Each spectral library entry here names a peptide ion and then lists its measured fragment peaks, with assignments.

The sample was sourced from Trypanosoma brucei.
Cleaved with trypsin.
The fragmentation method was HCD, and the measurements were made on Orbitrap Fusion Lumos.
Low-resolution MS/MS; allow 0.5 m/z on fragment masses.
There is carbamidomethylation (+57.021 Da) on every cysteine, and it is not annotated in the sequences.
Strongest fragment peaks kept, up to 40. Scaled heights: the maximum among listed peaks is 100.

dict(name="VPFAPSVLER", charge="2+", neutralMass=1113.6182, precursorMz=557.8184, ions=[
    (110.17,9),
    (120.18,14,"Imm-F"),
    (129.18,11),
    (169.20,89,"a2"),
    (173.20,10),
    (175.21,22,"y1"),
    (185.19,11),
    (197.20,44,"b2"),
    (199.23,11),
    (217.23,30),
    (245.18,31),
    (268.20,14),
    (316.24,25,"a3"),
    (350.92,16,"y6++"),
    (381.08,9),
    (415.35,11,"b4"),
    (437.18,15),
    (466.22,12),
    (469.25,10),
    (493.26,10),
    (494.26,11,"b5-H2O"),
    (503.30,10),
    (511.31,10),
    (512.26,11,"b5"),
    (514.26,12),
    (522.30,9),
    (539.29,17),
    (540.29,21),
    (604.35,18),
    (605.39,10),
    (700.47,68,"y6"),
    (701.44,22,"y6 13C"),
    (734.46,11),
    (771.50,41,"y7"),
    (772.48,15,"y7 13C"),
    (847.48,27),
    (848.48,10),
    (918.55,100,"y8"),
    (919.51,48,"y8 13C"),
    (1017.58,16)
])
Confidence: 99%

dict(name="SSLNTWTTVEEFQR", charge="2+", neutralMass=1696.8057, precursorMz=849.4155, ions=[
    (147.14,8,"a2"),
    (159.09,12,"Imm-W"),
    (175.11,18,"b2 or y1"),
    (201.15,8),
    (203.16,8),
    (216.09,12),
    (228.16,14),
    (270.18,21,"b3-H2O"),
    (288.18,9,"b3"),
    (314.17,11),
    (329.21,8),
    (357.17,8),
    (402.29,9,"b4"),
    (427.24,9),
    (450.29,16,"y3"),
    (485.29,13,"b5-H2O"),
    (486.30,9),
    (503.34,12,"b5"),
    (579.36,19,"y4"),
    (632.33,8),
    (644.39,8),
    (650.29,10),
    (678.34,14),
    (696.35,17),
    (708.43,34,"y5"),
    (709.37,10,"y5 13C"),
    (724.26,9),
    (807.51,23,"y6"),
    (831.49,10),
    (908.55,48,"y7"),
    (909.57,18,"y7 13C"),
    (1009.59,100,"y8"),
    (1010.63,44,"y8 13C"),
    (1195.67,66,"y9"),
    (1196.61,36,"y9 13C"),
    (1296.70,35,"y10"),
    (1297.67,20,"y10 13C"),
    (1393.72,11,"y11-NH3"),
    (1410.79,19,"y11"),
    (1411.75,12,"y11 13C")
])
Confidence: 99%

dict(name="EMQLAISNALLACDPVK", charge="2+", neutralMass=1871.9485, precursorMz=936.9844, ions=[
    (159.09,44),
    (169.13,34),
    (175.16,30),
    (185.05,33),
    (215.17,24),
    (228.19,23,"y2-H2O"),
    (242.15,29),
    (243.17,34,"b2-H2O"),
    (272.18,24),
    (313.20,25),
    (331.19,23),
    (343.25,53,"y3"),
    (348.14,32),
    (371.18,67,"b3-H2O"),
    (385.21,32),
    (389.17,59,"b3"),
    (458.30,35,"y4"),
    (484.23,33,"b4-H2O"),
    (485.27,23),
    (502.28,34,"b4"),
    (555.26,33,"b5-H2O"),
    (570.38,25),
    (573.31,30,"b5"),
    (618.29,29,"y5"),
    (661.27,25),
    (689.43,38,"y6"),
    (722.49,25),
    (802.45,42,"y7"),
    (892.60,30),
    (914.60,27),
    (915.59,47,"y8"),
    (918.45,25),
    (919.38,35),
    (986.60,26,"y9"),
    (1187.66,100,"y11"),
    (1188.66,39,"y11 13C"),
    (1300.80,47,"y12"),
    (1301.74,31,"y12 13C"),
    (1371.82,41,"y13"),
    (1372.78,26,"y13 13C")
])
Confidence: 99%